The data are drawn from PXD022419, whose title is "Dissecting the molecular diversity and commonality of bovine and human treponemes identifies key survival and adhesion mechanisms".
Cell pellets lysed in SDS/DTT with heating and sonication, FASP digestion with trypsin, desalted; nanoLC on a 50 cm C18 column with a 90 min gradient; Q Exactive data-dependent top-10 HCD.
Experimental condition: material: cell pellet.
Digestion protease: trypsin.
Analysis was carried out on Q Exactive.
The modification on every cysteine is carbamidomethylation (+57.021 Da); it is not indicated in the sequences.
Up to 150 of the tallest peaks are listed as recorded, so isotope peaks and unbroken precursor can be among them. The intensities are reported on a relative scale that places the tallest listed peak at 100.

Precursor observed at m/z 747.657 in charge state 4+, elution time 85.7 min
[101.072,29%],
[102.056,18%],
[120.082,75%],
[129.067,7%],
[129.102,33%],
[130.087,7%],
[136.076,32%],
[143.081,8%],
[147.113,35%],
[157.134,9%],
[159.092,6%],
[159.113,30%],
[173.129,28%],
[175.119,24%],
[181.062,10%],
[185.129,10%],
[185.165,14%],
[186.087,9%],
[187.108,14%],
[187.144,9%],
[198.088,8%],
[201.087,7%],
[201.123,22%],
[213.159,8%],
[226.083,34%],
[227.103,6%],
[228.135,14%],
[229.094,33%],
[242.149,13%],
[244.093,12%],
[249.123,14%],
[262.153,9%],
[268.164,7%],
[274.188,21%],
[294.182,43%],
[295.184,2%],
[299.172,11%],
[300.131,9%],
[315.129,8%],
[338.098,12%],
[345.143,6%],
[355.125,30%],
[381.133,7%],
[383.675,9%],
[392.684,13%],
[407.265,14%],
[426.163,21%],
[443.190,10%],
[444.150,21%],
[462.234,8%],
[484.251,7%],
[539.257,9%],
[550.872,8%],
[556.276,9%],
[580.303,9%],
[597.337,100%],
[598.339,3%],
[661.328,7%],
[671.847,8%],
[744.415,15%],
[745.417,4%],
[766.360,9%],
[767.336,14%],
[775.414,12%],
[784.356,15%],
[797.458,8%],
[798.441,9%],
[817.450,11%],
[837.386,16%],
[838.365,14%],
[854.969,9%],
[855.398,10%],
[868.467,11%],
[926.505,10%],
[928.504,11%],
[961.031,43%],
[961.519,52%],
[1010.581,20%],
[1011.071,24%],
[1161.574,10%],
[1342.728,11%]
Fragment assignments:
ion	m/z
y1	147.11
y2	294.18
y3	407.27
y13++	817.45
y16++	961.03
y17++	1010.58
b4	443.19
b5	556.28
b7	784.36
b8	855.40
y1-H2O	129.10
y1-NH3	130.09
b2-NH3	226.08
b3-NH3	355.13
b4-NH3	426.16
b5-NH3	539.26
b7-H2O	766.36
b7-NH3	767.34
b8-H2O	837.39
b8-NH3	838.37
a1	101.07
internal ALN	299.17
internal NNA	300.13
internal NEA	315.13
internal TNE	345.14
immonium E	102.06
immonium F	120.08
y2 M+1	295.18
Possible sequences:
- QNEALNNALVSVTNELRKPENFVIFK (90%)
Modified residues: none
Elemental formula: C133H215N37O41
Intensity explained: 42%
Backbone bonds with an ion: 10 of 25
Source protein: PpiC domain-containing protein (HMPREF9195_00652, A0AA87NS34)
Location: 325-350